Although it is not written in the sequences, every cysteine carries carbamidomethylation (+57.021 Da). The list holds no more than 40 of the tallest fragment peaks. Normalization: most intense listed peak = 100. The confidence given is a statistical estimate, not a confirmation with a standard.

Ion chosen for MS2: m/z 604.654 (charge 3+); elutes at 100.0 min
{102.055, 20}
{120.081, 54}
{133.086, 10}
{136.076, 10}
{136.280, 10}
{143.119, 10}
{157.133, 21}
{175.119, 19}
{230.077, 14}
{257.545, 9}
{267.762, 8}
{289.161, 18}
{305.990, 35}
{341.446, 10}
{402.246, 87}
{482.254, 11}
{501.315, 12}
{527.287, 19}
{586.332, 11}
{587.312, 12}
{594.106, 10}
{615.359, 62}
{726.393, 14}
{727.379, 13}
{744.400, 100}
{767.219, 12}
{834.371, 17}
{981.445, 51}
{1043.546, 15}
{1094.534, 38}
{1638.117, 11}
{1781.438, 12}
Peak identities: 175.119 -> y1, 289.161 -> y2, 402.246 -> y3, 501.315 -> y4, 615.359 -> y5, 744.400 -> y6, 1043.546 -> y9, 527.287 -> b5, 726.393 -> y6-H2O, 727.379 -> y6-NH3, 157.133 -> a2, 230.077 -> internal DN, 102.055 -> immonium E
Likeliest peptide: ALDNILEEGIENVLNR
Certainty: firm
Mods: none | Formula: C77H130N22O28 | Calculated mass: 1810.9425 Da | Intensity explained: 55% | Protein's organism: Clostridioides difficile | Stretches of unproven order: A1-I5, L6-E7, E8-I10

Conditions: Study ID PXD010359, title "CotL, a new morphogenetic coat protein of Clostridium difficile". The sample was sourced from Clostridioides difficile 630. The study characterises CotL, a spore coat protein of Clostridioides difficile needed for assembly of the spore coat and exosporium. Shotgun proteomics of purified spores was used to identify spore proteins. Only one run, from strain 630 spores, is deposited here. Recorded for this sample: strain: 630; material: spores; extract: total spore proteins, urea 8 M. The protein sample was treated with trypsin for digestion. Spectra were recorded on Q Exactive HF using HCD fragmentation.